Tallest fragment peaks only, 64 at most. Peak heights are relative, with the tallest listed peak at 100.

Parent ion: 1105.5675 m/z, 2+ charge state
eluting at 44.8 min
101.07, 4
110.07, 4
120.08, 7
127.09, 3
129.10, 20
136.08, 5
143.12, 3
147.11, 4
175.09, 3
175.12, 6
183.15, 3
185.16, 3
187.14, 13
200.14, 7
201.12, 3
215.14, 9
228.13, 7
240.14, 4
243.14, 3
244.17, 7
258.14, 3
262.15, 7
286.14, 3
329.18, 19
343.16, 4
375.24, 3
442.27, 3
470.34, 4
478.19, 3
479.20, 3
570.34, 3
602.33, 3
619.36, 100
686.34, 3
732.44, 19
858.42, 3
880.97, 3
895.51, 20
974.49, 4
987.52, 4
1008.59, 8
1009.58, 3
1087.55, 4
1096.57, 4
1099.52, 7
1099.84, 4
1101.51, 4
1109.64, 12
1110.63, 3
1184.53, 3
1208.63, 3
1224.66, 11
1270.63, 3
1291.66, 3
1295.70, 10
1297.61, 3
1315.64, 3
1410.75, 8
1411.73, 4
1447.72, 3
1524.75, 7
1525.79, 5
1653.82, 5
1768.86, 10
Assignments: imm. F (120.08) | imm. Y (136.08) | y1 (175.12) | a2 (187.14) | internal IN-CO (200.14) | internal IS (201.12) | b2 (215.14) | internal IN (228.13) | y2 (262.15) | b3 (329.18) | internal NID (343.16) | y3 (375.24) | b4 (442.27) | y5-NH3 (602.33) | y5 (619.36) | b6 (686.34) | y6 (732.44) | y7 (895.51) | y8 (1008.59) | y9 (1109.64) | y10 (1224.66) | y11 (1295.70) | y14 (1653.82) | y15 (1768.86)
Candidates:
#1 TINIDENDADTLYIPFISR	90%
Elemental formula: C98H152N24O34
Precursor error: +13.6 ppm
Backbone bonds with an ion: 15 of 18
Protein: Uncharacterized protein (MMP1719, Q6LWJ0)
Location: 370-388
Taxon: Methanococcus maripaludis

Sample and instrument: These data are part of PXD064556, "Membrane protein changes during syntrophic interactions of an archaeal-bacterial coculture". The study's record names Nitratidesulfovibrio vulgaris str. Hildenborough and Methanococcus maripaludis S2. Sample details: treatment: monoculture; material: whole cells; medium: CCMA medium, anaerobic, 37 °C; time: stationary phase. The peptides result from digestion with trypsin. Spectra from Orbitrap Exploris 480, fragmentation method HCD.